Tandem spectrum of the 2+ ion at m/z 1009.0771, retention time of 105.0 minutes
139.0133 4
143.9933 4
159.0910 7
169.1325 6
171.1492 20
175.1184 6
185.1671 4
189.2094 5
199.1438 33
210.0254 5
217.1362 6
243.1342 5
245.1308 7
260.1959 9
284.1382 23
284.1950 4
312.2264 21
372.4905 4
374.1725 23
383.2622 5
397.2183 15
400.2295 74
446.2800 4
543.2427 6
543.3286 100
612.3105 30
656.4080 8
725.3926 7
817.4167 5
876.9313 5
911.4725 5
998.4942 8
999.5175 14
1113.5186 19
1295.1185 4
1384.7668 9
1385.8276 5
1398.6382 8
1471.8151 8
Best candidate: VVLAYSGGLDTTAIIPWLK, probability 50% / VVLAYSGGLDTTALIPWLK, probability 50%
Matched peaks, assuming the first: imm W = 159.0910, a(2) = 171.1492, b(2) = 199.1438, y(2) = 260.1959, internal PW = 284.1382, internal VLA = 284.1950, b(3) = 312.2264, b(4) = 383.2622, y(3) = 446.2800, y(4) = 543.3286, y(5) = 656.4080, y(13) = 1384.7668, y(14) = 1471.8151

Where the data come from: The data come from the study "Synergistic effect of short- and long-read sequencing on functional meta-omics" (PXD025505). Sample conditions: organism: human gut metagenome; material: feces; clinical group: healthy; extract: protein fraction from sequential DNA/RNA/protein extraction, in-gel tryptic digest. Proteolysis: trypsin. MS/MS acquired on Q Exactive HF.